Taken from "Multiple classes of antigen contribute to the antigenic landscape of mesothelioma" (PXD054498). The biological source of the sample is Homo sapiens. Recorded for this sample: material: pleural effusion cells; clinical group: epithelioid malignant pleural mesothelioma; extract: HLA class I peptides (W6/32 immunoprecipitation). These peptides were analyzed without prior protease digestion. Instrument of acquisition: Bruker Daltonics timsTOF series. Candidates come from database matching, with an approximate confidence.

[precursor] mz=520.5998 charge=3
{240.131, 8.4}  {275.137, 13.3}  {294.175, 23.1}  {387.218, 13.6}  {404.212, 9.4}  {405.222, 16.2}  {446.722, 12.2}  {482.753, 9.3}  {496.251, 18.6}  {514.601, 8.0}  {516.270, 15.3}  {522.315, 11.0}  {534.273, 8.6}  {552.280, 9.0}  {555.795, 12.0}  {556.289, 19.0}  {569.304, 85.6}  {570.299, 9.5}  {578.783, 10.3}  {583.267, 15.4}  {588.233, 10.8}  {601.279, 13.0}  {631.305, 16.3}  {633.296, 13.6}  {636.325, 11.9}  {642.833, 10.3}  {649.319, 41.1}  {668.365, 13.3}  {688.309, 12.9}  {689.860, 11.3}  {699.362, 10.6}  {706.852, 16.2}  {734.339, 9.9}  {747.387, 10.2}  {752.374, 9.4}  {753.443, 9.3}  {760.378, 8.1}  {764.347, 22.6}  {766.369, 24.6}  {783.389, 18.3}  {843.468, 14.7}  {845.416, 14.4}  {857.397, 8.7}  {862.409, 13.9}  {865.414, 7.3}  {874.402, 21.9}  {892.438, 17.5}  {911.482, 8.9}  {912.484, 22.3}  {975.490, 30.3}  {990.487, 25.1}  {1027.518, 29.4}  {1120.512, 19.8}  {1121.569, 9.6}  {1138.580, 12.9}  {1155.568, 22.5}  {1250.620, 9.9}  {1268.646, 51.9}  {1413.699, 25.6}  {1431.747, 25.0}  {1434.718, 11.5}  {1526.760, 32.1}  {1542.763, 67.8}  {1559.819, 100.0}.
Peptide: KYIEDKDVFQKF
Match probability: 0.99
Calculated monoisotopic mass: 1558.8031 Da
Error: -16.4 ppm
Bond coverage: 10 of 11
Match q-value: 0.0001
Protein match: Cullin-1 (CUL1, Q13616)
Precursor neutral mass: 1558.778 Da
Assigned peaks: 275.14 b2-NH3 | 294.18 y2 | 405.22 y3-NH3 | 446.72 b7++ | 496.25 b8++ | 514.60 precursor-H2O+++ | 516.27 b4-H2O | 534.27 b4 | 552.28 y4-NH3 | 569.30 y4 | 570.30 y4 iso1 | 631.31 b5-H2O | 649.32 b5 | 668.37 y5 | 760.38 b6-NH3 | 766.37 y6-NH3 | 783.39 y6 | 874.40 b7-H2O | 892.44 b7 | 911.48 y7 | 1121.57 b9-NH3 | 1138.58 b9 | 1155.57 y9 | 1250.62 y10-H2O | 1268.65 y10 | 1413.70 y11-H2O | 1431.75 y11 | 1559.82 precursor